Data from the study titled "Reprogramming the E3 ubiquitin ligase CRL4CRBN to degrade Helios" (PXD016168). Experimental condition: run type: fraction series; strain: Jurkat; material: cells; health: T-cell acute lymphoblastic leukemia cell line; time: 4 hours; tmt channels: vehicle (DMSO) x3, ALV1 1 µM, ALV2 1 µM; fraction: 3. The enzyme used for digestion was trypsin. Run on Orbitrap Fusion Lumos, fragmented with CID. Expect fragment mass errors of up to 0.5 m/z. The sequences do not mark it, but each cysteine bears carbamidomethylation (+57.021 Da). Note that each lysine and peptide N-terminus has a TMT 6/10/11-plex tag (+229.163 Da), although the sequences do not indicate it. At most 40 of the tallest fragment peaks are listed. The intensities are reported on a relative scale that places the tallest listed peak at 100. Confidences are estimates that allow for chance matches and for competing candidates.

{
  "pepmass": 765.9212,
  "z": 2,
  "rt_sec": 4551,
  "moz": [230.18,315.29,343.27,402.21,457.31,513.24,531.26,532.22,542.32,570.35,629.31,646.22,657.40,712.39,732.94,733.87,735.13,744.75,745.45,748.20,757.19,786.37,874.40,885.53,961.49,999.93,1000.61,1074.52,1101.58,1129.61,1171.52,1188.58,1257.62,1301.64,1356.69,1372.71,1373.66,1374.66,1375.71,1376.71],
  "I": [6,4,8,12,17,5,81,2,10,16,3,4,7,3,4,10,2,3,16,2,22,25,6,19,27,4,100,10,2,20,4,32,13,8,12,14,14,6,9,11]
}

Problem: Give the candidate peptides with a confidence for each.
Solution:
1. LNISEVDEQVR	99%

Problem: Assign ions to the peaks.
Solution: a1 = 315.29, b1 = 343.27, y3 = 402.21, b2 = 457.31, y4-H2O = 513.24, y4 = 531.26, y4 M+1 = 532.22, a3 = 542.32, b3 = 570.35, y5-NH3 = 629.31, y5 = 646.22, b4 = 657.40, y6 = 745.45, precursor-H2O++ = 757.19, b5 = 786.37, y7 = 874.40, b6 = 885.53, y8 = 961.49, b7 = 1000.61, y9 = 1074.52, a8 = 1101.58, b8 = 1129.61, y10-NH3 = 1171.52, y10 = 1188.58, b9 = 1257.62, b10 = 1356.69

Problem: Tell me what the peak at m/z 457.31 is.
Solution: The peak at m/z 457.31 is assigned to b2, which represents the first 2 residues (LN), charge 1+.

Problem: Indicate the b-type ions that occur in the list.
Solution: b1, b2, b3, b4, b5, b6, b7, b8, b9 and b10.

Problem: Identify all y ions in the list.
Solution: y3, y4, y5, y6, y7, y8, y9 and y10.

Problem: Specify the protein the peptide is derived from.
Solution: AMP deaminase 3 (AMPD3, Q01432), residues 8 to 18.